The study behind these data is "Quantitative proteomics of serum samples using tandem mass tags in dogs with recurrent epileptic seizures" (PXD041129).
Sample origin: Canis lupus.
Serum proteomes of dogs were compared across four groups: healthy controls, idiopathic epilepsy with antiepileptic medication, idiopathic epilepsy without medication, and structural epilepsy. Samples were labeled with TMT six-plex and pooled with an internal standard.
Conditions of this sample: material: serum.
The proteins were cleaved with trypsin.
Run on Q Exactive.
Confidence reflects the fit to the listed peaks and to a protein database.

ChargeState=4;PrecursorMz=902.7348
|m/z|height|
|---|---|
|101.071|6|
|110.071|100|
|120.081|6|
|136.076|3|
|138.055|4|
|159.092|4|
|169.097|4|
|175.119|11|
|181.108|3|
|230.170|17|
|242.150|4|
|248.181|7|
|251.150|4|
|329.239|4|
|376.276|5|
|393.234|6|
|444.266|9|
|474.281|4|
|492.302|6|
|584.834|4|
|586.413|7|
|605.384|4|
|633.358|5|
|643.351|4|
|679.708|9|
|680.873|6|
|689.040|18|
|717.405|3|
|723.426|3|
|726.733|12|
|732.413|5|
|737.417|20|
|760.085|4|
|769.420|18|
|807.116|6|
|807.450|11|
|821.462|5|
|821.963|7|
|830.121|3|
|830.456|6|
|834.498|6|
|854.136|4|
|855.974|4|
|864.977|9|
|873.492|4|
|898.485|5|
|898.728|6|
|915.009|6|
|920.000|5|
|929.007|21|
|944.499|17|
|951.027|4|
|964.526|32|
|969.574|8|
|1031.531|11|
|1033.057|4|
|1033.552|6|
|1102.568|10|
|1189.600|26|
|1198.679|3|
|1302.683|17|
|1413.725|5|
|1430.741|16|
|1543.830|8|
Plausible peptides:
  [TMT6plex]-VDLSFRPTQSLPASQAHLQISASPQSLC[Carbamidomethyl]ALR (secure)
PTMs: a TMT 6/10/11-plex tag on the N-terminus and carbamidomethylation on C28
Intensity explained: 78%
Backbone bonds with an ion: 17 of 30
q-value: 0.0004
Source protein: Alpha-2-macroglobulin (A2M, A0A8C0PDB0)
Position in protein: 568-598
Species: Canis lupus
Neutral mass: 3606.910 Da
Stretches of unproven order: L3-R6, P7-S10, P12-A13, P24-L30
Ion assignments:
- Imm-Q, 101.071
- Imm-H, 110.071
- Imm-F, 120.081
- internal-PA, 169.097
- y1, 175.119
- tag ion, 230.170
- internal-LQ, 242.150
- internal-HL, 251.150
- b1, 329.239
- b2, 444.266
- b6²⁺, 474.281
- b10²⁺, 680.873
- b17³⁺, 689.040
- b18³⁺, 726.733
- b11²⁺, 737.417
- b19³⁺, 769.420
- b20³⁺, 807.116
- b20³⁺+i, 807.450
- b13²⁺, 821.462
- b13²⁺+i, 821.963
- b14-H2O²⁺, 855.974
- b14²⁺, 864.977
- precursor-NH3⁴⁺, 898.485
- precursor-NH3⁴⁺+i, 898.728
- b15-H2O²⁺, 920.000
- b15²⁺, 929.007
- y8, 944.499
- b16²⁺, 964.526
- y9, 1031.531
- b17²⁺, 1033.057
- b17²⁺+i, 1033.552
- y10, 1102.568
- y11, 1189.600
- y12, 1302.683
- y13-NH3, 1413.725
- y13, 1430.741
- y14, 1543.830